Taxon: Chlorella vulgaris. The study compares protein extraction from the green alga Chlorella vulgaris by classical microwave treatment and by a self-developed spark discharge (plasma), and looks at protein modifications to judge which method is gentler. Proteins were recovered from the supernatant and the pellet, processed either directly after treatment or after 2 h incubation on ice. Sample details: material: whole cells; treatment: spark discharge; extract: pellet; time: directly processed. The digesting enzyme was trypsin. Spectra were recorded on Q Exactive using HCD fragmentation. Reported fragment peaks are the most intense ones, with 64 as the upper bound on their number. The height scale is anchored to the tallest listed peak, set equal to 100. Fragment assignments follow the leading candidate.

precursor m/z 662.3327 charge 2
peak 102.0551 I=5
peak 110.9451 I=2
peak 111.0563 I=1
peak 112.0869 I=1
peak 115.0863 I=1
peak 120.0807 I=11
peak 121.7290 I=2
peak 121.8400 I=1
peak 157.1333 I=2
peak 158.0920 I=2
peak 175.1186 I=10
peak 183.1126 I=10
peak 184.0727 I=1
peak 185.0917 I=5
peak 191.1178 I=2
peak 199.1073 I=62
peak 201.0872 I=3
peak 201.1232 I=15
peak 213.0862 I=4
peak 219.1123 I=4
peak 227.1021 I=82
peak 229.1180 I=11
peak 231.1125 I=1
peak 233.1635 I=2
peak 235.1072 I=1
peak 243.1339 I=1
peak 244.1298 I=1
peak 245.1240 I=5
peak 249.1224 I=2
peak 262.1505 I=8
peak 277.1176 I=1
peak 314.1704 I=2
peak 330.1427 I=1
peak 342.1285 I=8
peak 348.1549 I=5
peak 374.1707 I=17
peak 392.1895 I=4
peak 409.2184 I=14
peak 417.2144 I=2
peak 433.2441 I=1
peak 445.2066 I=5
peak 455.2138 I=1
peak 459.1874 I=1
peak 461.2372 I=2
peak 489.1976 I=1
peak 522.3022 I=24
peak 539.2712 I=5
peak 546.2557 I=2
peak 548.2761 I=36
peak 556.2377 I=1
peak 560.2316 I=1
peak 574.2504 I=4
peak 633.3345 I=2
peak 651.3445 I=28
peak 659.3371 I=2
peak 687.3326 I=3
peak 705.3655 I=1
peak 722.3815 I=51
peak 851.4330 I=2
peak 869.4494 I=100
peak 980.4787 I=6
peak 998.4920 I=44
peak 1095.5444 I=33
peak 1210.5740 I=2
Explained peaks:
175.1186 y1 +R
262.1505 y2 +S
409.2184 y3 +F
522.3022 y4 +L
651.3445 y5 +E
722.3815 y6 +A
869.4494 y7 +F
998.4920 y8 +E
1095.5444 y9 +P
548.2761 y9^2+
1210.5740 y10 +D
229.1180 b2 +LD
455.2138 b4 +PE
158.0920 y1-17
245.1240 y2-17
392.1895 y3-17
633.3345 y5-18
851.4330 y7-18
980.4787 y8-18
539.2712 y9-18^2+
201.1232 a2
185.0917 int(DP-28)
191.1178 int(FA-28)
199.1073 int(PE-28)
201.0872 int(AE)
213.0862 int(DP)
219.1123 int(FA)
227.1021 int(PE)
235.1072 int(FS)
243.1339 int(EL)
249.1224 int(EF-28)
277.1176 int(EF)
314.1704 int(AEL)
330.1427 int(EFA-18)
342.1285 int(DPE)
348.1549 int(EFA)
374.1707 int(PEF)
445.2066 int(PEFA)
461.2372 int(FAEL)
489.1976 int(DPEF)
574.2504 int(PEFAE)
687.3326 int(PEFAEL)
102.0551 E immonium
112.0869 R-17 immonium
120.0807 F immonium
Sequence: LDPEFAELFSR
Confidence: 99%
Alternatives: none found
Mods: none
Chemical formula: C61H90N14O19
Monoisotopic mass: 1322.6507 Da
Explained intensity: 94%
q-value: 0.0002
Neutral mass: 1322.651 Da
Stretches of unproven order: none